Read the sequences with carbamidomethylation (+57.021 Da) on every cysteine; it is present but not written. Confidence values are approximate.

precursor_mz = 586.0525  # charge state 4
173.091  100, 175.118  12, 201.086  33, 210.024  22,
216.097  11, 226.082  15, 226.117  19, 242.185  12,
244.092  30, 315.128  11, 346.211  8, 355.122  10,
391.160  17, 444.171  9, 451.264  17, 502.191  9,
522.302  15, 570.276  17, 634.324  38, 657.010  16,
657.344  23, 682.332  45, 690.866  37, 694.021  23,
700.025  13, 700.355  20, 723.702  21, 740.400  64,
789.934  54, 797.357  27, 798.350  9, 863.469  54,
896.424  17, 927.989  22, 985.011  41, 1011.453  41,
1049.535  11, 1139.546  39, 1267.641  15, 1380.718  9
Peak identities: y1 +R 175.118, y3 +YL 451.264, y4 +A 522.302, y5 +C 682.332, y6 +D 797.357, y7 +V 896.424, y8 +D 1011.453, y9 +K 1139.546, y9^2 570.276, y10 +K 1267.641, y10^2 634.324, y11 +L 1380.718, y11^2 690.866, y12^2 +V 740.400, y13^2 +V 789.934, y14^2 +F 863.469, y15^2 +E 927.989, y16^2 +N 985.011, y16^3 657.010, y17^2 +E 1049.535, y17^3 700.025, y18^3 +A 723.702, b2 +AT 173.091, b3-H2O 226.117, int(AE) 201.086, int(EN-CO) 216.097, int(EN-H2O) 226.082, int(LK) 242.185, int(EN) 244.092, int(AEN) 315.128, int(FVV) 346.211, int(NEF) 391.160, int(AENE) 444.171, y16^3+i 657.344, y17^3+i 700.355
Top candidate: ATAENEFVVLKKDVDCAYLR
Chance of being right: 99%
Competing matches: nothing close
Modifications: only the fixed ones | Molecular formula: C103H165N27O33S | Precursor mass error: +1.1 ppm | Explained intensity: 93% | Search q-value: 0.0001 | Residues the ladder does not order: A1-T2, Y18-L19

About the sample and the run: Organisms in this study: Homo sapiens and Mus musculus. Proteolysis was carried out with trypsin. MS used: Q Exactive.